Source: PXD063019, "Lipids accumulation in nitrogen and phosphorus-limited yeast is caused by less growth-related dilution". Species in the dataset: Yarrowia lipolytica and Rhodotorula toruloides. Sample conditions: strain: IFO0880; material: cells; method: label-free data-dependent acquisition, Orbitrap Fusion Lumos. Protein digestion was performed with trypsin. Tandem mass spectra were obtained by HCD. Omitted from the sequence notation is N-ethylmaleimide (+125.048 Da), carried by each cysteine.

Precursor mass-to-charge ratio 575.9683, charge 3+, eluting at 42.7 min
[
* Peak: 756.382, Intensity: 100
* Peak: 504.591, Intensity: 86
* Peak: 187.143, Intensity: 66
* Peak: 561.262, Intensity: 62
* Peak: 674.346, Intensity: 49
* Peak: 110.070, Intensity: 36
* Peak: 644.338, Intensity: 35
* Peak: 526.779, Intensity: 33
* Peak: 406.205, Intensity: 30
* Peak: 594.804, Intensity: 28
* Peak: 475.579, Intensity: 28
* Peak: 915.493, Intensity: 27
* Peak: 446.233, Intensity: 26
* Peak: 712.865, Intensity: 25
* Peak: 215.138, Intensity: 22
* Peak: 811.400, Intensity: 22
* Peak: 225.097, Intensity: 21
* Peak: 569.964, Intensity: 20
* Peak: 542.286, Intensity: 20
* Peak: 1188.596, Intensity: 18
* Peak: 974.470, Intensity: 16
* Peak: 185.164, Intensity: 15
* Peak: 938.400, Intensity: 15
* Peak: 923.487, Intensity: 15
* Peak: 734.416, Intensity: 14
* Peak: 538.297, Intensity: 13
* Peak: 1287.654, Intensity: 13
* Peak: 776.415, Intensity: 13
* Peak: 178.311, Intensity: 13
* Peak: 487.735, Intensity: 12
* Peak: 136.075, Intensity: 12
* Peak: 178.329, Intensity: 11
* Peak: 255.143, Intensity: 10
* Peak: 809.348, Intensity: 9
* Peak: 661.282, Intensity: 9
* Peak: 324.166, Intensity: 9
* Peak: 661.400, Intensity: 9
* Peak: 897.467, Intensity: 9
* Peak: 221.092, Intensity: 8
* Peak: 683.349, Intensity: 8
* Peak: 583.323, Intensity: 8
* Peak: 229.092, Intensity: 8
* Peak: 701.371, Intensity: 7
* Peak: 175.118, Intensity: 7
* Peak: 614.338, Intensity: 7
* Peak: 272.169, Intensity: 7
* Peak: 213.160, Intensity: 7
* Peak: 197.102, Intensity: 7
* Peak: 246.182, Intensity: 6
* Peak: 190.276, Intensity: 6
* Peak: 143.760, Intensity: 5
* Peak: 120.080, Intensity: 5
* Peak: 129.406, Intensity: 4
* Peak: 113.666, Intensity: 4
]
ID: TLSHVTLYHIDSSPR
Certainty: 0.99
Formula: C76H120N22O24 | Bond coverage: 12 of 14 | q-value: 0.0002
Peak identities: 110.070 imm H, 136.075 imm Y, 175.118 y_1, 187.143 a_2, 197.102 internal SH-CO, 215.138 b_2, 225.097 internal SH, 255.143 y_2-NH3, 272.169 y_2, 324.166 internal SHV, 406.205 y_7^2, 446.233 y_4, 475.579 y_12^3, 487.735 y_8^2, 504.591 y_13^3, 526.779 b_9^2, 538.297 b_5, 542.286 y_14^3, 561.262 y_5, 569.964 p-H2O^3, 583.323 b_10^2, 594.804 y_10^2, 644.338 y_11^2, 674.346 y_6, 712.865 y_12^2, 734.416 b_7-H2O, 756.382 y_13^2, 811.400 y_7, 897.467 b_8-H2O, 915.493 b_8, 974.470 y_8, 1188.596 y_10, 1287.654 y_11